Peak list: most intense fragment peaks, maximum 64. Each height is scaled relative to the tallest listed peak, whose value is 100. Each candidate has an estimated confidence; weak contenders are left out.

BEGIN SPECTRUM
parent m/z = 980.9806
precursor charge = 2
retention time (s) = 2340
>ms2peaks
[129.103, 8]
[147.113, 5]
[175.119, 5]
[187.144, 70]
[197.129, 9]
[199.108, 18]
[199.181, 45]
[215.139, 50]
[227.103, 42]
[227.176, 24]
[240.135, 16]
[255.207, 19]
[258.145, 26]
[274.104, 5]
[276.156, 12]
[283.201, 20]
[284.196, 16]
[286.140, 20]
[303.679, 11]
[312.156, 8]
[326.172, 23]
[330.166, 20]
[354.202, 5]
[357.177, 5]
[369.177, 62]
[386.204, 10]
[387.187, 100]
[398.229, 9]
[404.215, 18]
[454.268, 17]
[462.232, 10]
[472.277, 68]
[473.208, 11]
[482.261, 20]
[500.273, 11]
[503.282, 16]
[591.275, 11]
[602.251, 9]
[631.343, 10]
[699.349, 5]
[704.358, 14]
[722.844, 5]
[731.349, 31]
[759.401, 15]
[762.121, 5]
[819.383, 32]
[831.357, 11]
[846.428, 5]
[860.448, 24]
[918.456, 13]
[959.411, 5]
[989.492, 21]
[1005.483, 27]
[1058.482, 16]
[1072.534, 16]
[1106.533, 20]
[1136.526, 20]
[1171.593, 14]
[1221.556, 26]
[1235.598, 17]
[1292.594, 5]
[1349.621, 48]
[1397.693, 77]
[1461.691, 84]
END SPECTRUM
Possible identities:
1. TLDGIPEVM[Oxidation]ETQQVQEK: almost certain, 99%
PTMs: oxidation on M9
Elemental formula: C82H137N21O32S
Error: +0.4 ppm
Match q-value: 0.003
Protein: ETS-related transcription factor Elf-1 (ELF1, P32519)
Position in protein: 143-159
Observed mass: 1959.947 Da
Cleavage: one end was not made by the enzyme
Residues whose order the peaks leave open: T1-L2, P6-E7
Labelled peaks: {"129.103": "y1-H2O", "147.113": "y1", "187.144": "a2", "197.129": "b2-H2O", "199.108": "internal-PE-CO", "215.139": "b2", "227.103": "internal-PE", "258.145": "y2-H2O", "276.156": "y2", "286.140": "internal-LDG", "312.156": "b3-H2O", "326.172": "internal-PEV", "330.166": "b3", "357.177": "internal-VQE", "369.177": "b4-H2O", "386.204": "y3-H2O", "387.187": "b4", "404.215": "y3", "472.277": "a5", "473.208": "internal-PEVM[Oxidation]", "482.261": "b5-H2O", "500.273": "b5", "503.282": "y4", "602.251": "internal-PEVM[Oxidation]E", "631.343": "y5", "699.349": "y12-CH4SO^2+", "731.349": "y12^2+", "759.401": "y6", "860.448": "y7", "989.492": "y8", "1072.534": "y9-CH4SO", "1136.526": "y9", "1171.593": "y10-CH4SO", "1235.598": "y10", "1397.693": "y12-CH4SO", "1461.691": "y12"}

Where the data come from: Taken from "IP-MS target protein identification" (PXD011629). Conditions of this sample: material: SDS-PAGE gel band of immunoprecipitate; treatment: immunoprecipitation with monoclonal antibody; extract: antibody pull-down, in-gel digest. Digested with trypsin. Fragmentation | HCD.